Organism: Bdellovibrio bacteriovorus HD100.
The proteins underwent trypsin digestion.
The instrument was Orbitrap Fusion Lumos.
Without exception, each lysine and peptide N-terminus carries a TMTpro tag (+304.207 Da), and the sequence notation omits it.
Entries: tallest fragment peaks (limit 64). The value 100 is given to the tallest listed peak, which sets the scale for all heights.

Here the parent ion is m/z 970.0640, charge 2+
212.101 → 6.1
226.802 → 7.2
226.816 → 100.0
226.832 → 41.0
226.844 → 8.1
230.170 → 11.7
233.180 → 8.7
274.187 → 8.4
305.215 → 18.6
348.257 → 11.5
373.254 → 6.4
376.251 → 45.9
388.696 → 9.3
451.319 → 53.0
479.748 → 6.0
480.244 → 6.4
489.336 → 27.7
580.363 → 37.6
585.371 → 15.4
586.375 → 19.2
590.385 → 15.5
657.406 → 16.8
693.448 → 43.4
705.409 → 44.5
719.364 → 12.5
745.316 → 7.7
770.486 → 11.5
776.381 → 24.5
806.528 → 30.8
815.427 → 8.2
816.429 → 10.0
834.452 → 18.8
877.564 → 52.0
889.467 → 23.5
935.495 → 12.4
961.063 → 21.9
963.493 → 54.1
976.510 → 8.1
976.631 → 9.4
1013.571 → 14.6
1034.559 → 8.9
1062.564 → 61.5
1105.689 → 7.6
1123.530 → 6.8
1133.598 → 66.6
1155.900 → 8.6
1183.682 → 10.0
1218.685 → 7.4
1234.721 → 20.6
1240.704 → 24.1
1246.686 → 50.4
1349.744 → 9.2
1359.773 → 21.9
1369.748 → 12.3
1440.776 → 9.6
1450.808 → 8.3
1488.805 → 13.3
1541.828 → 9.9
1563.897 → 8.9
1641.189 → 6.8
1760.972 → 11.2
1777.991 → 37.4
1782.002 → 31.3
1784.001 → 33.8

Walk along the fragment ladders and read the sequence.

The precursor has m/z 970.0640 and charge 2+, which gives a neutral mass of 1938.113 Da.

From the C-terminus, the y series, with water plus one proton (19.018) as its origin:
y1 451.319: +432.301 = K(+304.21)
y2 580.363: +129.044 = E
y3 693.448: +113.085 = L/I
y4 806.528: +113.080 = L/I
y5 877.564: +71.036 = A
y6 976.631: +99.067 = V
y7 1105.689: +129.058 = E
y8 1234.721: +129.032 = E
y9 1349.744: +115.023 = D
y10 1450.808: +101.064 = T
y11 1563.897: +113.089 = L/I
From the last y ion up to MH+: 375.22 = A with the terminal +304.21

Series: b; read from: N-terminus; start: a proton (1.007):
b1 376.251: +375.244 = A with the terminal +304.21
b2 489.336: +113.085 = L/I
b3 590.385: +101.049 = T
b4 705.409: +115.024 = D
b5 834.452: +129.043 = E
b6 963.493: +129.041 = E
b7 1062.564: +99.071 = V
b8 1133.598: +71.034 = A
b9 1246.686: +113.088 = L/I
b10 1359.773: +113.087 = L/I
b11 1488.805: +129.032 = E
Delta (MH+ - H2O - last b): 432.31 = K(+304.21)

matched_peptide = ALTDEEVALLEK; calculated_mass = 1938.117 Da. Caveat: nothing in these steps tells L from I.

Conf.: almost certain, 99%
Labelled peaks: 451.319 = y1; 580.363 = y2; 693.448 = y3; 806.528 = y4; 877.564 = y5; 976.631 = y6; 1105.689 = y7; 1234.721 = y8; 1349.744 = y9; 1450.808 = y10; 1563.897 = y11; 376.251 = b1; 489.336 = b2; 590.385 = b3; 705.409 = b4; 834.452 = b5; 963.493 = b6; 1062.564 = b7; 1133.598 = b8; 1246.686 = b9; 1359.773 = b10; 1488.805 = b11; 816.429 = b5-H2O; 348.257 = a1; 935.495 = a6; 1218.685 = a9; 961.063 = p-H2O²⁺; 305.215 = tag ion